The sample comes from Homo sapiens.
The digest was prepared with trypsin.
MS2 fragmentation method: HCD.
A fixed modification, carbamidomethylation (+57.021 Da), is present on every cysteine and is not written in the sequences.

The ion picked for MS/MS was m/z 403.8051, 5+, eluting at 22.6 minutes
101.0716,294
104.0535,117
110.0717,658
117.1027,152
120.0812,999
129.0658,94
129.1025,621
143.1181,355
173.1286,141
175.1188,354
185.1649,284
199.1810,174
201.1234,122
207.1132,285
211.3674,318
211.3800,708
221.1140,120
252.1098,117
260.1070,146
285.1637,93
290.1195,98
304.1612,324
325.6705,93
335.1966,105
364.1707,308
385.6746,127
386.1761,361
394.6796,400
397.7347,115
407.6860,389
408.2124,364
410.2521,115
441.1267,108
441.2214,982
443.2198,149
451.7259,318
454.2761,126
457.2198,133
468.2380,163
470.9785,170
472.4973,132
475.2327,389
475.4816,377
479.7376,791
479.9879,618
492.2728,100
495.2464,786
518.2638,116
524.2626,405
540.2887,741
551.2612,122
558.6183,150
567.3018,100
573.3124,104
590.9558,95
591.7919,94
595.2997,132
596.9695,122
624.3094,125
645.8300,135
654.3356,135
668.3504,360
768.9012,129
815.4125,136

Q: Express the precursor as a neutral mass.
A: Subtract 1.00728 from the m/z and multiply the result by 5: 2013.989 Da.

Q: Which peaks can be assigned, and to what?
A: y1 = 175.1188 | y2 = 304.1612 | y3 = 441.2214 | y3^2+ = 221.1140 | y4 = 540.2887 | y5 = 668.3504 | y6 = 815.4125 | y6^2+ = 408.2124 | y7^2+ = 451.7259 | y8^2+ = 495.2464 | y10^2+ = 595.2997 | y13^3+ = 524.2626 | b2 = 260.1070 | b8^2+ = 457.2198 | y5-H2O^2+ = 325.6705 | y7-NH3^2+ = 443.2198 | b11-H2O^2+ = 591.7919 | int. SL-CO = 173.1286 | int. SL = 201.1234 | Imm-Q = 101.0716 | Imm-H = 110.0717 | Imm-F = 120.0812

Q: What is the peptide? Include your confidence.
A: VCGKPFHSLSSFQVHER
Assignment confidence: 99%

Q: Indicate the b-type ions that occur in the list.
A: b2 and b8.

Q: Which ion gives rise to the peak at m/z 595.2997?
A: The ion observed at m/z 595.2997 is y10^2+. It represents the last 10 residues (SLSSFQVHER), charge 2+.